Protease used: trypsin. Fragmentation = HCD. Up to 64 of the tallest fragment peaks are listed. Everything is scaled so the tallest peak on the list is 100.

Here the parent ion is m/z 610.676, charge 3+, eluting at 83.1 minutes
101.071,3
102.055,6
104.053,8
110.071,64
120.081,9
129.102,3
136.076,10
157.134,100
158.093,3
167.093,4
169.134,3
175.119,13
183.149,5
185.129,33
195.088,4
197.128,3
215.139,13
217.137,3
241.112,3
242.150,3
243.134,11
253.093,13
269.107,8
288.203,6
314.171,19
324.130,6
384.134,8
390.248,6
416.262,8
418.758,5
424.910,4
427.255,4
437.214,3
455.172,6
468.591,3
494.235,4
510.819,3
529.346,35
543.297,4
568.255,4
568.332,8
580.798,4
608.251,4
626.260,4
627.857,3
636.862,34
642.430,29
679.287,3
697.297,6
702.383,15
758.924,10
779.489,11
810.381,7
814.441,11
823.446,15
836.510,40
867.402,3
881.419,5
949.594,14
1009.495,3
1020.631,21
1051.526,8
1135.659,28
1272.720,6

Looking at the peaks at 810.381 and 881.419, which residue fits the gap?
The spacing comes out at 71.038. That corresponds to alanine (A), residue mass 71.037.

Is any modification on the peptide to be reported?
No, none.

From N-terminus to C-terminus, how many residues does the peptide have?
Length: 16 residues.

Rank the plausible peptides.
AIELMHDAIGHILQLR (very high, 99%)

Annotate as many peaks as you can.
157.134 a2; 110.071 imm(H); 836.510 y7; 529.346 y4; 636.862 y11^2+; 185.129 b2; 642.430 y5; 1135.659 y10; 1020.631 y9; 314.171 b3; 702.383 y12^2+; 823.446 y14^2+; 949.594 y8; 175.119 y1; 253.093 HD internal; 215.139 IE-CO internal; 243.134 IE internal; 779.489 y6; 814.441 y14-H2O^2+; 758.924 y13^2+; 568.332 y10^2+; 269.107 MH internal; 416.262 y3; 104.053 imm(M); 384.134 MHD internal; 1051.526 b10; 810.381 b7; 102.055 imm(E); 390.248 y6^2+; 324.130 HDA internal; 1272.720 y11; 288.203 y2; 455.172 MHDA internal; 881.419 b8; 418.758 y7^2+; 167.093 GH-CO internal; 195.088 GH internal; 427.255 b4; 101.071 imm(Q); 437.214 HDAI internal; 627.857 y11-H2O^2+; 241.112 MH-CO internal; 510.819 y9^2+; 242.150 LQ internal; 158.093 y1-NH3